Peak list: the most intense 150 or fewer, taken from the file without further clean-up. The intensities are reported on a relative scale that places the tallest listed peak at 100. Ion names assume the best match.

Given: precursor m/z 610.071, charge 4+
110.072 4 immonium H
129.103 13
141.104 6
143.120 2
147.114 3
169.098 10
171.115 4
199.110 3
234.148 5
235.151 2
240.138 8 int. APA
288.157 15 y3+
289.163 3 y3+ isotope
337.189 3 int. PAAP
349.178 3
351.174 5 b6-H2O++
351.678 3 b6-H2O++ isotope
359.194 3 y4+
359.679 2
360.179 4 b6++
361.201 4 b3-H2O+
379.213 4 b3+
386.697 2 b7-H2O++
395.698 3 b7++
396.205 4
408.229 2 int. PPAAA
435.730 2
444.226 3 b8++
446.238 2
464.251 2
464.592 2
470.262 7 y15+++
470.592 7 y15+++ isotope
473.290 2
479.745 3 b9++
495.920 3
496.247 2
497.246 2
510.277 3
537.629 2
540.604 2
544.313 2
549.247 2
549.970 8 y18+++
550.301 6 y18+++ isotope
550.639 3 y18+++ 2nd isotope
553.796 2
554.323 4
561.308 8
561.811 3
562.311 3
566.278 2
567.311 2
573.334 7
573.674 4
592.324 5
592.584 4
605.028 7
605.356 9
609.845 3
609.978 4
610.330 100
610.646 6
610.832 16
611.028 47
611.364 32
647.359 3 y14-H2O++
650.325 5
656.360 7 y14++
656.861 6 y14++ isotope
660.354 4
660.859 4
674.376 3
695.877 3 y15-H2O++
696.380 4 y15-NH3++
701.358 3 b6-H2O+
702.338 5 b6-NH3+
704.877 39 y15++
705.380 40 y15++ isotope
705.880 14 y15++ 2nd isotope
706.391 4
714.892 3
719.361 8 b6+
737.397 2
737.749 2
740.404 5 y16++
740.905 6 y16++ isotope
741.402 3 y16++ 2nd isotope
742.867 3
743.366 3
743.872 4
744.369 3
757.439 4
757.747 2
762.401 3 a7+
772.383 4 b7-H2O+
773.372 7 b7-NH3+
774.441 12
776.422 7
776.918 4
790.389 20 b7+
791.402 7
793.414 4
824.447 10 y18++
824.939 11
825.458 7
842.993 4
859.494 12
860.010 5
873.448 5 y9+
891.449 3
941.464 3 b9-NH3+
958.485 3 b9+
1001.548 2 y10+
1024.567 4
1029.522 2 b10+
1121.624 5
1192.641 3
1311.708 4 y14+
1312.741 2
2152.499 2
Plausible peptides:
#1 QLHPENAPAAPPAAAKDAAKEAPTA, 90%
Modifications: none
Share of listed intensity explained: 39%
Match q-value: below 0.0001
Measured neutral mass: 2436.255 Da
Order taken from the database: Q1-H3, P4-N6, P12-A15, D17-E21, P23-A25

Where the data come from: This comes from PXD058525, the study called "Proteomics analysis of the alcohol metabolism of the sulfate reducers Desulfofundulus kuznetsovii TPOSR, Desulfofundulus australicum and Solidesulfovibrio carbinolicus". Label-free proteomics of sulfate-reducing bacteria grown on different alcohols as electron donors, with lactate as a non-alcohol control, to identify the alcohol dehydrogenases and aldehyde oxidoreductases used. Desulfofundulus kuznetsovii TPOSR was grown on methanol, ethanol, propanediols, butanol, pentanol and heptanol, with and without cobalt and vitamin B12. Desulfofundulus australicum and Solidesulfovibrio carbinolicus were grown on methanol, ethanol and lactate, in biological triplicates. Conditions of this sample: material: cells; genotype: wild type; treatment: electron donor: ethanol; dose: 20 mM; medium: sulfate basal medium with cobalt and vitamin B12; time: mid-exponential phase. Digestion enzyme: trypsin. Fragmentation was carried out by HCD, with Orbitrap Exploris 480 as the instrument.